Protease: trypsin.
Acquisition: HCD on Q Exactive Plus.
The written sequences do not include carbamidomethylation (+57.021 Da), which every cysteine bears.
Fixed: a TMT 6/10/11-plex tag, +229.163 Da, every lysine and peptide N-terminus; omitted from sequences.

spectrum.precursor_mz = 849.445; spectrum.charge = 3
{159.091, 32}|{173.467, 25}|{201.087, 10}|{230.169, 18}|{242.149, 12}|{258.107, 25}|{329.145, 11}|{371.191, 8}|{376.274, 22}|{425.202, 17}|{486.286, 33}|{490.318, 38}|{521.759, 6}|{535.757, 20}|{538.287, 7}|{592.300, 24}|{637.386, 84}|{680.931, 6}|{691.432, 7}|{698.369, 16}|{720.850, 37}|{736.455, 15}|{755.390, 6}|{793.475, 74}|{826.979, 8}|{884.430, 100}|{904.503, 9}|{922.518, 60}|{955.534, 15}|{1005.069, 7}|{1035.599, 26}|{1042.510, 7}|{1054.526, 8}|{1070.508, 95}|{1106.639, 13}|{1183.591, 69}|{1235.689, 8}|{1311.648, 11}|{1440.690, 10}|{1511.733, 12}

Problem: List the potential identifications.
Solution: QQPN(+0.98)GEWLQEAIEGVFNK - 0.98

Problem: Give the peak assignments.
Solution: 159.091 is immonium W, 201.087 is int(EA), 230.169 is cleaved tag, 242.149 is int(LQ), 258.107 is int(QE), 329.145 is int(QEA), 371.191 is int(LQE), 376.274 is y1+, 486.286 is b2+, 490.318 is y2+, 637.386 is y3+, 698.369 is b4+, 736.455 is y4+, 755.390 is b5+, 793.475 is y5+, 884.430 is b6+, 904.503 is y6-H2O+, 922.518 is y6+, 1035.599 is y7+, 1042.510 is a7+, 1070.508 is b7+, 1106.639 is y8+, 1183.591 is b8+, 1235.689 is y9+, 1311.648 is b9+, 1440.690 is b10+, 1511.733 is b11+

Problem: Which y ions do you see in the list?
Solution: y1, y2, y3, y4, y5, y6, y7, y8 and y9.

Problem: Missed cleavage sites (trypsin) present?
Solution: No missed cleavages.

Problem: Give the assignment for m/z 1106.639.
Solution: What appears at m/z 1106.639 is y8+, namely the last 8 residues (AIEGVFNK), charge 1+.

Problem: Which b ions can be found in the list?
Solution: b2, b4, b5, b6, b7, b8, b9, b10 and b11.